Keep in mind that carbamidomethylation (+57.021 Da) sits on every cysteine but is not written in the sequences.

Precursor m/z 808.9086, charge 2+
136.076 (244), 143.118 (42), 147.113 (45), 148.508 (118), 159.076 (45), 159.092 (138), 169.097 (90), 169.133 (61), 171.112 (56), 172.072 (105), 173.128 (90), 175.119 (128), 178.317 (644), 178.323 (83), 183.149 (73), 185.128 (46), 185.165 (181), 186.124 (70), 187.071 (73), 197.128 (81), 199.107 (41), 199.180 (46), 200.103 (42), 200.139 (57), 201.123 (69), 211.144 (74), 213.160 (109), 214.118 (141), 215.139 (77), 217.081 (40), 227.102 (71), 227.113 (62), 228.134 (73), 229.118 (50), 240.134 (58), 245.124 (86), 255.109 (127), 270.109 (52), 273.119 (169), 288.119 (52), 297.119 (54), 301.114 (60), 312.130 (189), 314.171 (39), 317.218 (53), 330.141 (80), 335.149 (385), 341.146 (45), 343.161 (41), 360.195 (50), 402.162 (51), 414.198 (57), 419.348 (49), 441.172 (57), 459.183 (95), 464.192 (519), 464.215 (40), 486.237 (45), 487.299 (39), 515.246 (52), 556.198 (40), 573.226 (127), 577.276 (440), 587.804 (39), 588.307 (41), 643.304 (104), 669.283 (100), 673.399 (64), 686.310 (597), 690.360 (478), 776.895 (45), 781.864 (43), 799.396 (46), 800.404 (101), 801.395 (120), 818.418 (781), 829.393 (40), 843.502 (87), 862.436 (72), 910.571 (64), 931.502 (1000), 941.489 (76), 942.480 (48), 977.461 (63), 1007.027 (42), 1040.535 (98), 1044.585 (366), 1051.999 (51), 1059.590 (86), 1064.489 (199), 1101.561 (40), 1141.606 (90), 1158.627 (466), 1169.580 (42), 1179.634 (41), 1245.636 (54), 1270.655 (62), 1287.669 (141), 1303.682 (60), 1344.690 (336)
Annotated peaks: 175.119 y1 +R, 335.149 y2 +C, 464.192 y3 +E, 577.276 y4 +L, 690.360 y5 +L, 818.418 y6 +Q, 931.502 y7 +L, 1044.585 y8 +L, 1158.627 y9 +N, 1287.669 y10 +E, 1344.690 y11 +G, 172.072 b2 +[Carbamyl]-GA, 273.119 b3 +T, 330.141 b4 +G, 459.183 b5 +E, 573.226 b6 +N, 686.310 b7 +L, 799.396 b8 +L, 1040.535 b10 +QL, 801.395 y6-NH3, 1141.606 y9-NH3, 1270.655 y10-NH3, 255.109 b3-H2O, 312.130 b4-H2O, 441.172 b5-H2O, 556.198 b6-NH3, 669.283 b7-NH3, 245.124 a3, 159.076 internal TG, 187.071 internal GE, 200.139 internal NL-CO, 228.134 internal NL, 270.109 internal TGE-H2O, 288.119 internal TGE, 301.114 internal GEN, 402.162 internal TGEN, 414.198 internal GENL
Potential peptides: {"[Carbamyl]-GATGENLLQLLECR": 0.70, "other": 0.30}

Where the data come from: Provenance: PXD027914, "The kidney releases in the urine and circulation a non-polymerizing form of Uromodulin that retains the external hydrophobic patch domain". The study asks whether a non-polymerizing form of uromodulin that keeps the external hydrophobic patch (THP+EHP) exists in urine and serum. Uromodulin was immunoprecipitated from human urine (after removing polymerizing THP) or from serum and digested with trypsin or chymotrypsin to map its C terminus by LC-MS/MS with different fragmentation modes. Immunoprecipitation with anti-THP+EHP antibody; urea denaturation, TCEP reduction, chloroacetamide alkylation, PNGase F deglycosylation, trypsin/LysC or chymotrypsin digestion, C18 cleanup; Orbitrap Fusion Lumos (CID or EThcD) or Exploris 480 with FAIMS. The sample was digested using trypsin. How were the ions fragmented? By HCD.